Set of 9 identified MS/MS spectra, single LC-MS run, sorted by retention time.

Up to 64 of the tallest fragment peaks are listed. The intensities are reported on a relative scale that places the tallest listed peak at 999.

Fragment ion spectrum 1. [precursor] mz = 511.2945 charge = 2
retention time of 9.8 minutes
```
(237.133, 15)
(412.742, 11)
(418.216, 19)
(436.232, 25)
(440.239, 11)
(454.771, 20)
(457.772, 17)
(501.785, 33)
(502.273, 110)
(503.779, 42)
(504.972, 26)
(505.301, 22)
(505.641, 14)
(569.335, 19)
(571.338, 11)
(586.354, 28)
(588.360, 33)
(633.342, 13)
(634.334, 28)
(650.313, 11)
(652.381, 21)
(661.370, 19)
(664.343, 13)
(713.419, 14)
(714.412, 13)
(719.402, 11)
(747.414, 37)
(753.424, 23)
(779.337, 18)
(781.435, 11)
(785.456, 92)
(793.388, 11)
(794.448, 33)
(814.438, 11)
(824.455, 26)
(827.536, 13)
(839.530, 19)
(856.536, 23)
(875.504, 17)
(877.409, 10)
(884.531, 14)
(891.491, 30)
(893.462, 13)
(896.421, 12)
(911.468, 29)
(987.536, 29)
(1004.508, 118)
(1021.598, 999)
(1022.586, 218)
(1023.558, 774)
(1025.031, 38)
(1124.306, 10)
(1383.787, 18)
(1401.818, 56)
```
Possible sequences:
- HVAQPTLQK	90%
Mods: none
Explained peaks: 237.13: b2, 418.22: b4-H2O, 436.23: b4, 502.27: p-H2O^2, 569.34: y5-NH3, 586.35: y5, 634.33: b6, 714.41: y6, 747.41: b7, 785.46: y7, 875.50: b8, 884.53: y8

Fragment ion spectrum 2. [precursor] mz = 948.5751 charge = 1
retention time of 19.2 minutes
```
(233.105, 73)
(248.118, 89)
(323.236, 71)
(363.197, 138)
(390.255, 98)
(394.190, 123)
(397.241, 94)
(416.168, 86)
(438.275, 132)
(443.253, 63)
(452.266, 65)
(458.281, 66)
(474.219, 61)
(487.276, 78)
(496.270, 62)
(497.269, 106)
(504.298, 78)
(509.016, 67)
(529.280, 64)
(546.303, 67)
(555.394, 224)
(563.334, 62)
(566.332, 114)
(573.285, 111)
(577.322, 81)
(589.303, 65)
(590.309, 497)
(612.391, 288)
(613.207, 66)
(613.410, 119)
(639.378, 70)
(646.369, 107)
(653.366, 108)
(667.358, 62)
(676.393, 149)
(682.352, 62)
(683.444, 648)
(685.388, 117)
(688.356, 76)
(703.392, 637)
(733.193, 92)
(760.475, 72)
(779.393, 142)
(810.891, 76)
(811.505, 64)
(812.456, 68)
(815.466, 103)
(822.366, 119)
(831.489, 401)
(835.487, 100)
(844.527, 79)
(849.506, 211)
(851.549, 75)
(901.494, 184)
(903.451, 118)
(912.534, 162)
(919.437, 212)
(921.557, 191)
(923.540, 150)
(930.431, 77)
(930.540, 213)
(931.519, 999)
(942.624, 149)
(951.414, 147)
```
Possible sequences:
- HQAGPVIKV	99%
Mods: none
Explained peaks: 394.19: b4, 474.22: b5-NH3, 555.39: y5, 573.29: b6-NH3, 590.31: b6, 612.39: y6, 683.44: y7, 685.39: b7-H2O, 703.39: b7, 811.51: y8, 831.49: b8, 930.54: p-H2O, 931.52: p-NH3

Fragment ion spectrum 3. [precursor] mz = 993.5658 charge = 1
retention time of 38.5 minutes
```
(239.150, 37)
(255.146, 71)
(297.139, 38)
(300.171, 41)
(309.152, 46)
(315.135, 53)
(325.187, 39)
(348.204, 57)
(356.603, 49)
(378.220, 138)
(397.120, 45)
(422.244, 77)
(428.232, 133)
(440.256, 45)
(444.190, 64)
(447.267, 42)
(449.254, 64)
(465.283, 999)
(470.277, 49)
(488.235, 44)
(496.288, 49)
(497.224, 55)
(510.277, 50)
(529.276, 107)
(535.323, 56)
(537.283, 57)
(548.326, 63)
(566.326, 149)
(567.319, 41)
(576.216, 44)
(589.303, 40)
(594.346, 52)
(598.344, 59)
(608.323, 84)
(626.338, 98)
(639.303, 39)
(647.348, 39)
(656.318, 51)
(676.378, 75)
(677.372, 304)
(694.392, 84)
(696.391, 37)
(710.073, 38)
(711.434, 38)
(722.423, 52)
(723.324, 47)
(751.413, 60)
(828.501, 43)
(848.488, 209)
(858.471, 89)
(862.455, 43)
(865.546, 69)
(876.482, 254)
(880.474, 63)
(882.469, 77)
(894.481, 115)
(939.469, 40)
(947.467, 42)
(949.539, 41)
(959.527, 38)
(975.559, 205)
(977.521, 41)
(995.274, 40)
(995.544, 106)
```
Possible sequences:
- LWQTPLHV	99%
Mods: none
Explained peaks: 255.15: y2, 300.17: b2, 348.20: int PLH, 428.23: b3, 440.26: int QTPL, 447.27: y4-H2O, 449.25: int TPLH, 465.28: y4, 529.28: b4, 548.33: y5-H2O, 566.33: y5, 598.34: a5, 608.32: b5-H2O, 626.34: b5, 676.38: y6-H2O, 677.37: y6-NH3, 694.39: y6, 848.49: a7, 858.47: b7-H2O, 862.46: y7-H2O, 876.48: b7, 880.47: y7, 975.56: p-H2O

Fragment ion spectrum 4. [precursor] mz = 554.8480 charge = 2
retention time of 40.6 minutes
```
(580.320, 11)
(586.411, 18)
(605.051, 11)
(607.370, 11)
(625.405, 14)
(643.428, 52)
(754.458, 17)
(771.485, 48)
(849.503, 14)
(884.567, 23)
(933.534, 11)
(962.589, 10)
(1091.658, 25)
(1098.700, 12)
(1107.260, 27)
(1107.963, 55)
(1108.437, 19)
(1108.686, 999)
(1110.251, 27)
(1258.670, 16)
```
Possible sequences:
- (pyro)-QLIQGGRLIK	90%
Mods: cyclisation to pyroglutamate on the N-terminus
Explained peaks: 580.32: b6, 586.41: y5, 643.43: y6, 754.46: y7-NH3, 771.49: y7, 849.50: b8, 884.57: y8, 962.59: b9, 1108.69: p

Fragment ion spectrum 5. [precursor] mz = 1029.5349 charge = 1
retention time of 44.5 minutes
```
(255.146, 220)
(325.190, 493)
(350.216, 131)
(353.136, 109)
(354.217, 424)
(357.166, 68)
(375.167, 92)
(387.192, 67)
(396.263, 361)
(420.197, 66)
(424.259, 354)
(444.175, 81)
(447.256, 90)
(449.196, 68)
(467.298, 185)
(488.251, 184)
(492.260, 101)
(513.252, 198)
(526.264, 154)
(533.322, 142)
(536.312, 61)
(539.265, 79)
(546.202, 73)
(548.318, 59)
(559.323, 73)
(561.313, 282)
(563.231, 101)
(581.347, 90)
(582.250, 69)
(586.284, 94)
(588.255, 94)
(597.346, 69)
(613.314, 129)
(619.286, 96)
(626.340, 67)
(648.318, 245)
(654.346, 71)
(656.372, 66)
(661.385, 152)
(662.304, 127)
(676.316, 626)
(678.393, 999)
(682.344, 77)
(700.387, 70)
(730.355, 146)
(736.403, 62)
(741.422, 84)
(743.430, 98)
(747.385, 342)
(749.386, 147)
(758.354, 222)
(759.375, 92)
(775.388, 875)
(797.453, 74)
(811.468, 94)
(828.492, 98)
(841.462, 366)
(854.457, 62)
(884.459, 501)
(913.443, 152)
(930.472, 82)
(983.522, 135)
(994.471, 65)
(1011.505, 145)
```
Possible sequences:
- GMYPNLVHV	99%
Mods: none
Explained peaks: 255.15: y2, 325.19: int PNL, 350.22: int LVH, 354.22: y3, 375.17: int YPN, 424.26: int PNLV, 449.20: b4, 467.30: y4, 488.25: int YPNL, 546.20: b5-NH3, 561.31: int PNLVH, 563.23: b5, 581.35: y5, 648.32: a6, 661.39: y6-NH3, 676.32: b6, 678.39: y6, 747.39: a7, 758.35: b7-NH3, 775.39: b7, 841.46: y7, 1011.51: p-H2O

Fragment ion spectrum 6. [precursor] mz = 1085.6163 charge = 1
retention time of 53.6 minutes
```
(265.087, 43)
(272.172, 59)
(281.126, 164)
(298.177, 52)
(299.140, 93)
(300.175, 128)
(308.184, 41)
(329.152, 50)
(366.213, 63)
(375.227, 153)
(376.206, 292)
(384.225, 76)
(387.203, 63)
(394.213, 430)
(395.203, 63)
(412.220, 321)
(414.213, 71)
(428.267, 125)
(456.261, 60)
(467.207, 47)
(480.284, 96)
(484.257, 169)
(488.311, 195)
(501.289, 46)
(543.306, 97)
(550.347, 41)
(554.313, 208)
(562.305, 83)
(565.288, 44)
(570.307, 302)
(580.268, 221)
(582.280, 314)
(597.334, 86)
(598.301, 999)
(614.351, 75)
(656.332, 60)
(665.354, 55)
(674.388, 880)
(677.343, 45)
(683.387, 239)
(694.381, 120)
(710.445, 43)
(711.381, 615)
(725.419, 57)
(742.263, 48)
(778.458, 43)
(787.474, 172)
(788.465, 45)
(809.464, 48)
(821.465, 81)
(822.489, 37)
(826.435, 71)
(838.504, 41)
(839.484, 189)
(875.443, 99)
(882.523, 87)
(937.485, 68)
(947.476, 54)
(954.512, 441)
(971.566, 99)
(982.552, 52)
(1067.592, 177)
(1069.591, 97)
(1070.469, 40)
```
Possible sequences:
- NPSIWLKDL	99%
Mods: none
Explained peaks: 298.18: int PSI, 299.14: b3, 300.18: int IW, 375.23: y3, 384.23: a4, 387.20: int SIW, 394.21: b4-H2O, 395.20: b4-NH3, 412.22: b4, 428.27: int WLK, 484.26: int PSIW, 488.31: y4, 570.31: a5, 598.30: b5, 674.39: y5, 683.39: a6, 711.38: b6, 787.47: y6, 788.47: y6+i, 821.47: b7-H2O, 839.48: b7, 937.49: b8-NH3, 954.51: b8, 971.57: y8, 1067.59: p-H2O

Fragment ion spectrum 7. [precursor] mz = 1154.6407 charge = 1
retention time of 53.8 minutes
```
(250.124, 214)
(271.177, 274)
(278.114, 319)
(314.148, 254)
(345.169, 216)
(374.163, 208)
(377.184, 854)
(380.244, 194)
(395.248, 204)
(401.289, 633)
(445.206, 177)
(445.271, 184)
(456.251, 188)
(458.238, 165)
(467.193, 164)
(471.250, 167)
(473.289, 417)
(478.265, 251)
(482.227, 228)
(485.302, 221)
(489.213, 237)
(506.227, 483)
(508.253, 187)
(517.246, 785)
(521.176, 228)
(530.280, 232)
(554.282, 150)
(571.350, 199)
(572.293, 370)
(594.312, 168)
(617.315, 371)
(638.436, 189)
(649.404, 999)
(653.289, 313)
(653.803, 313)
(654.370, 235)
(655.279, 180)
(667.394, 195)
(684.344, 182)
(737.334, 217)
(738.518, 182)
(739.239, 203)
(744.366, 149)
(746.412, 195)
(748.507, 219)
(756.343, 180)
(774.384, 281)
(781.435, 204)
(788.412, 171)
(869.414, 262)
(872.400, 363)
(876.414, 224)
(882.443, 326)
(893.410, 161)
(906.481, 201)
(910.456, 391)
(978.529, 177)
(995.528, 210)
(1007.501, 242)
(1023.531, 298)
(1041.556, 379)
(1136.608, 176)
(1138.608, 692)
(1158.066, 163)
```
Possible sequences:
- NYVEFTRIL	99%
Mods: none
Explained peaks: 250.12: a2, 278.11: b2, 377.18: b3, 401.29: y3, 506.23: b4, 649.40: y5, 653.29: b5, 882.44: a7, 893.41: b7-NH3, 910.46: b7, 995.53: a8, 1023.53: b8, 1136.61: p-H2O

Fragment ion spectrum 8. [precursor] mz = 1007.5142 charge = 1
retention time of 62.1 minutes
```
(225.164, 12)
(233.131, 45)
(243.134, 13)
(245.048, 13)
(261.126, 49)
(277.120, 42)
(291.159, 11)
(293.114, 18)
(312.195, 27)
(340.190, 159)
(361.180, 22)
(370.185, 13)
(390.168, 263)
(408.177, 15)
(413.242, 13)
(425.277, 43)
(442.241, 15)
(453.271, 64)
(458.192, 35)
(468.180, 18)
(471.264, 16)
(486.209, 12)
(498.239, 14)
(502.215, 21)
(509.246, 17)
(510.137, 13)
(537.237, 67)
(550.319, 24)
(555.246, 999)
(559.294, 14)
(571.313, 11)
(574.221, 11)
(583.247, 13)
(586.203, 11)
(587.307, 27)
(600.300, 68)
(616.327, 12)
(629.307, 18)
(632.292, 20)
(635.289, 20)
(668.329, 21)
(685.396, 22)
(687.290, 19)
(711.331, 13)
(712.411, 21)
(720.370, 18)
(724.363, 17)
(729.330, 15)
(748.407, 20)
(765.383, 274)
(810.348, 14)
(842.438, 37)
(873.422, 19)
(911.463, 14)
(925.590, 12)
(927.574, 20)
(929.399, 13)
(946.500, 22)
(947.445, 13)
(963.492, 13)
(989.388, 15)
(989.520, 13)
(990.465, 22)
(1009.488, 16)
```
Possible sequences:
- LEPIPYEF	99%
Mods: none
Explained peaks: 233.13: int PY-CO, 243.13: b2, 261.13: int PY, 277.12: y2-H2O, 293.11: int YE, 312.20: a3, 340.19: b3, 390.17: int PYE, 425.28: a4, 453.27: b4, 458.19: y3, 471.26: int PIPY, 537.24: y4-H2O, 550.32: b5, 555.25: y4, 600.30: int PIPYE, 668.33: y5, 765.38: y6, 842.44: b7

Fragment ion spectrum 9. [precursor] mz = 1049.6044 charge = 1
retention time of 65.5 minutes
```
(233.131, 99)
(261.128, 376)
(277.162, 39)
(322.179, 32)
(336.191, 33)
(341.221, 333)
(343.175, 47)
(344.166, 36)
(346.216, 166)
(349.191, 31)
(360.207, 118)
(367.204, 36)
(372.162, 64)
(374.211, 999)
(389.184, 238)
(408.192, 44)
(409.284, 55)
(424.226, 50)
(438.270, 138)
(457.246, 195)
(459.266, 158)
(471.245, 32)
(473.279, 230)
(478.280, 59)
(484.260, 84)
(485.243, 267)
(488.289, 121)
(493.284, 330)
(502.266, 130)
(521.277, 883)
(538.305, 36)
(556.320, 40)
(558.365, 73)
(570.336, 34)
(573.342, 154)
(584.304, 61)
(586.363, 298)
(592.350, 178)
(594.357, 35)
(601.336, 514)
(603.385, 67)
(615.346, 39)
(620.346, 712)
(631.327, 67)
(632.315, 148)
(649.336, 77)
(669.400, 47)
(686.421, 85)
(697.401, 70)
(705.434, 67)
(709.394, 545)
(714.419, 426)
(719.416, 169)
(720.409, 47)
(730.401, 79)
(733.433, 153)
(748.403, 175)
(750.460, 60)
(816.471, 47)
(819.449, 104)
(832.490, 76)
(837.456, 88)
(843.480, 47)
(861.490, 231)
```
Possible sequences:
- VLQPYIFVA	99%
Mods: none
Explained peaks: 336.19: y3, 341.22: b3, 374.21: int PYI, 389.18: int QPY, 424.23: int YIF, 438.27: b4, 502.27: int LQPY, 521.28: int PYIF, 573.34: a5, 584.30: b5-NH3, 601.34: b5, 620.35: int PYIFV, 686.42: a6, 697.40: b6-NH3, 709.39: y6, 714.42: b6, 837.46: y7, 843.48: b7-H2O, 861.49: b7

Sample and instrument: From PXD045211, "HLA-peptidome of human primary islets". The sample material stems from Homo sapiens. Peptides analyzed as is, no protease digest. Mass spectrometer: timsTOF SCP.